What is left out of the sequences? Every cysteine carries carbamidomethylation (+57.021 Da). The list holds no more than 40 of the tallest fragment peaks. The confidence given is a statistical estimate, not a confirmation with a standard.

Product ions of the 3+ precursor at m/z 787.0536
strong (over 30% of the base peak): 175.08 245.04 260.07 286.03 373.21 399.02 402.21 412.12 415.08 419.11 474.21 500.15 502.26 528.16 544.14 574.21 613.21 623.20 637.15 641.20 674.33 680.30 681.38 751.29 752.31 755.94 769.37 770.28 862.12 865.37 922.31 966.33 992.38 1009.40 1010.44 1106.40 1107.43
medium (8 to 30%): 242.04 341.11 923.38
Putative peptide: AGTLSITEFADMLSGNAGGFR(+0.98)SR [low, 40%]; else something unlisted [low, 60%]
Precursor neutral mass: 2358.139 Da
Identified fragments: y1+ = 175.08; y6++ = 341.11; b5-H2O+ = 412.12; y3+ = 419.11; y5+ = 623.20; y6+ = 680.30; y6+ M+1 = 681.38; y7+ = 751.29; y8+ = 865.37; y9+ = 922.31; y9+ M+1 = 923.38; y10+ = 1009.40; y10+ M+1 = 1010.44; b11+ = 1106.40; b11+ M+1 = 1107.43

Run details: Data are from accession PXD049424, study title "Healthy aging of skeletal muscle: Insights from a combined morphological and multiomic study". Sample source (organism): Homo sapiens. Experimental condition: material: skeletal muscle biopsy; clinical group: healthy (no neuromuscular disorder); extract: whole tissue protein lysate, tryptic digest. The protease here was trypsin. MS2 spectra: HCD, acquired on Orbitrap Fusion Lumos. Fragment m/z values are accurate only to about 0.5.